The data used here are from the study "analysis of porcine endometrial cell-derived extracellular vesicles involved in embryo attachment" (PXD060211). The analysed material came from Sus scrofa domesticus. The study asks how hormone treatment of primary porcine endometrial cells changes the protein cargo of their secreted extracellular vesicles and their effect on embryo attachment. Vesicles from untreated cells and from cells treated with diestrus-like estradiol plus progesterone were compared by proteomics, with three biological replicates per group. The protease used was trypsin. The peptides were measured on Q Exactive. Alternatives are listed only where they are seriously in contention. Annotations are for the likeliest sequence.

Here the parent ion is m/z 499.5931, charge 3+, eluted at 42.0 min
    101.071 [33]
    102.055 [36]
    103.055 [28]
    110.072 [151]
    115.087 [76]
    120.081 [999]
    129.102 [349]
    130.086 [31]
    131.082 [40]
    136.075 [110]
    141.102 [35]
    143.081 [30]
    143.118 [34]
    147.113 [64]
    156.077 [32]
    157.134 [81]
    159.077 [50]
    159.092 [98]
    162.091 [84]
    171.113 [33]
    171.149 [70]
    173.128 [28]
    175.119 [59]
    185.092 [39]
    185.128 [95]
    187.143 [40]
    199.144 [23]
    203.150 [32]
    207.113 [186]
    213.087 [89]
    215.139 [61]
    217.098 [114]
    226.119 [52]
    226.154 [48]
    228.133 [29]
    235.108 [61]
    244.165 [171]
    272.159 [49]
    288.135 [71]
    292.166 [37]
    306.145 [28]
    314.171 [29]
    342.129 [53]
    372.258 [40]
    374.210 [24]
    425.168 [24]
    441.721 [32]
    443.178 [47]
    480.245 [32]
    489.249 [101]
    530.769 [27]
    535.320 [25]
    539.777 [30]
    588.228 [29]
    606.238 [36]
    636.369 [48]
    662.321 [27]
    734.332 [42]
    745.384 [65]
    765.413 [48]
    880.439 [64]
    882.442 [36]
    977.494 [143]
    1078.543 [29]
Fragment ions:
102.055	E immonium
120.081	F immonium
129.102	y1-H2O
130.086	y1-NH3
131.082	int. SA-CO
136.075	Y immonium
147.113	y1
157.134	int. AL-CO
159.077	int. SA
185.092	int. PD-CO
185.128	int. AL
187.143	int. LT-CO
207.113	a2
213.087	int. PD
215.139	int. LT
217.098	b2-H2O
226.154	y2-H2O
235.108	b2
244.165	y2
272.159	int. SAL
288.135	b3-H2O
292.166	int. YK
306.145	b3
342.129	int. PDE
372.258	y3
374.210	y6-H2O 2+
443.178	int. TPDE
480.245	y8-H2O 2+
489.249	y8 2+
530.769	y9-H2O 2+
535.320	y4
539.777	y9 2+
606.238	int. PDETY
636.369	y5
734.332	int. PDETYK
765.413	y6
880.439	y7
977.494	y8
1078.543	y9
Suggested sequence: FSALTPDETYKPK
Reliability: almost certain, 99%
Not ruled out: none found
Modified residues: none; Formula: C69H105N15O22; Precursor error: +1.1 ppm; Intensity explained: 76%; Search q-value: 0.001; Stretches of unproven order: F1-S2